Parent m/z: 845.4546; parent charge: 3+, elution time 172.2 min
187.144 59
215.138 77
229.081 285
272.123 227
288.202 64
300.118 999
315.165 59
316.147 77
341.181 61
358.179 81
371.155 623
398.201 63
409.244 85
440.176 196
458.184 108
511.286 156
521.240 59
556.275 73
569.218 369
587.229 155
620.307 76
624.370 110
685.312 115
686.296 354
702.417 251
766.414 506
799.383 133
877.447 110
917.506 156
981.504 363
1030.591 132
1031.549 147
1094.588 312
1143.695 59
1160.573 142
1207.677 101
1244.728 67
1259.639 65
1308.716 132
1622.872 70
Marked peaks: none
Hits: no confident match

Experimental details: The sample was prepared from Mus musculus. Recorded for this sample: genotype: wild type. Digestion protease: trypsin. Acquisition details: instrument Q Exactive Plus, fragmentation HCD.